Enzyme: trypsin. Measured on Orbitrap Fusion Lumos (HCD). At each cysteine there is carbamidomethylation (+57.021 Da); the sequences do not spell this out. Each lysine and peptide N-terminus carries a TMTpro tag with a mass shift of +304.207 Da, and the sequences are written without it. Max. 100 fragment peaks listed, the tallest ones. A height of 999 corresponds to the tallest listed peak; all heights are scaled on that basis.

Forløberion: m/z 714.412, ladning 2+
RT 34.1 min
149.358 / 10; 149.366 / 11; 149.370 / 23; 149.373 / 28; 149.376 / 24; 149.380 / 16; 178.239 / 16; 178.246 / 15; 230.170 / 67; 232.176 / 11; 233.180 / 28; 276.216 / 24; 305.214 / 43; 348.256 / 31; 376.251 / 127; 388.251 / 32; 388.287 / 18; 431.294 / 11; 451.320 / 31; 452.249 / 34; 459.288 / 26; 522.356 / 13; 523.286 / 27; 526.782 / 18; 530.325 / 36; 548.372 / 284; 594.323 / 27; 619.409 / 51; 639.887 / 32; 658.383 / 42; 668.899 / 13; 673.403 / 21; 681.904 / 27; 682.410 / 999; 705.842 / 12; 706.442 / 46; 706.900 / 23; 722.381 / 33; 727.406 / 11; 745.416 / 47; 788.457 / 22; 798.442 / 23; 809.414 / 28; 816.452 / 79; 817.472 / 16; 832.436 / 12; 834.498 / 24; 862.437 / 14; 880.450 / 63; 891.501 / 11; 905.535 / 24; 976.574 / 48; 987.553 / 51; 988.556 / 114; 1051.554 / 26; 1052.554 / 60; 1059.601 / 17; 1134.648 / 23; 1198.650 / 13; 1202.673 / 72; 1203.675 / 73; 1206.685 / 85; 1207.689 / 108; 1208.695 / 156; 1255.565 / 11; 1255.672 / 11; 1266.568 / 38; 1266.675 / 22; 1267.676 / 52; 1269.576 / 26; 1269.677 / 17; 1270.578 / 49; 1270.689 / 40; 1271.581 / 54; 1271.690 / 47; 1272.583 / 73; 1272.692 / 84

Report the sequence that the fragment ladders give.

Given a precursor m/z of 714.412 and a charge of 2+, the neutral mass equals 1426.809 Da.

y ladder, read from the C-terminal end, beginning with water plus a proton (19.018):
y1 451.320: +432.302 = K(+304.21)
y2 548.372: +97.052 = P
y3 619.409: +71.037 = A
y4 706.442: +87.033 = S
y5 834.498: +128.056 = Q
y6 905.535: +71.037 = A
y7 976.574: +71.039 = A
The whole peptide (MH+) lies 451.24 above the last y ion, matching M(+15.99) with the terminal +304.21

b series, read from the N-terminus, starting from a proton (1.007):
b1 452.249: +451.242 = M(+15.99) with the terminal +304.21
b2 523.286: +71.037 = A
b3 594.323: +71.037 = A
b4 722.381: +128.058 = Q
b5 809.414: +87.033 = S
b6 880.450: +71.036 = A
Subtracting water and the last b ion from MH+: 529.36 = perhaps K(+304.21) + P (order unknown)

The peptide in the match is M(+15.99)AAQSAPK, at 1426.810 Da by calculation.

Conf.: secure
Annotation: 305.214 tag ion, 451.320 y1, 452.249 b1, 459.288 b2-CH4SO, 523.286 b2, 530.325 b3-CH4SO, 548.372 y2, 594.323 b3, 619.409 y3, 658.383 b4-CH4SO, 682.410 prec-CH4SO^2+, 706.442 y4, 722.381 b4, 745.416 b5-CH4SO, 809.414 b5, 816.452 b6-CH4SO, 817.472 y5-NH3, 834.498 y5, 862.437 b6-H2O, 880.450 b6, 905.535 y6, 976.574 y7